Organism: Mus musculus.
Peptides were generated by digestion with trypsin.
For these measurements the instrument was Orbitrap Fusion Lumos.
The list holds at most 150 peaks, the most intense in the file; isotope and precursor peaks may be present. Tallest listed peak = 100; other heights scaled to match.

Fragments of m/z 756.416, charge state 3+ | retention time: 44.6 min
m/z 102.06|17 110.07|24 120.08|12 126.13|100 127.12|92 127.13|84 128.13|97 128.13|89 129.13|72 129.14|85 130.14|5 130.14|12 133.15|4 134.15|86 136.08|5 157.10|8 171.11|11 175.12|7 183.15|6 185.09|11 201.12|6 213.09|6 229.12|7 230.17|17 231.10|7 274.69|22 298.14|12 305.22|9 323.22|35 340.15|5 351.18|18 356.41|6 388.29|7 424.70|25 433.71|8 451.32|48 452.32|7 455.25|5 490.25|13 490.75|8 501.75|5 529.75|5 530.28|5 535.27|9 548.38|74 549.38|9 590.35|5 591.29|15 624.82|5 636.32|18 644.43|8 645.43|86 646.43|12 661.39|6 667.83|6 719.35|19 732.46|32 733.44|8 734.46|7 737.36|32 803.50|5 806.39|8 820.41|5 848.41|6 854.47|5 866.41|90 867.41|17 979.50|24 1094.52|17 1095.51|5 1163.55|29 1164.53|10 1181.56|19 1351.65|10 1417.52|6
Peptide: (+304.21)-DDTTELDSLGLASPPK(+304.21)
Estimated confidence: 0.99
Close rivals: none close
Modifications: a TMTpro tag on the N-terminus and a TMTpro tag on K16 | Calculated monoisotopic mass: 2266.2190 Da | Explained intensity: 83% | Bonds covered: 13 of 15 | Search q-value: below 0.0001 | Protein match: Predicted gene, 56451 (Gm56451, A0A338P6I9) | Position in protein: 41-56 | Order not shown by the fragments: D1-D2, L9-G10
Peaks accounted for: imm. E 102.06 | reporter ion 126.13 | reporter ion 127.12 | reporter ion 127.13 | reporter ion 128.13 | reporter ion 128.13 | reporter ion 129.13 | reporter ion 129.14 | reporter ion 130.14 | reporter ion 130.14 | reporter ion 133.15 | reporter ion 134.15 | internal SP-CO 157.10 | internal LG 171.11 | internal SP 185.09 | internal SL 201.12 | internal LD 229.12 | internal TE 231.10 | y2++ 274.69 | tag ion 305.22 | y3++ 323.22 | y1 451.32 | y1 13C 452.32 | b2 535.27 | y2 548.38 | y2 13C 549.38 | b3 636.32 | y3 645.43 | y3 13C 646.43 | b4-H2O 719.35 | y4 732.46 | b4 737.36 | y5 803.50 | b5-H2O 848.41 | b5 866.41 | b5 13C 867.41 | b6 979.50 | b7 1094.52 | b8-H2O 1163.55 | b8 1181.56 | b10 1351.65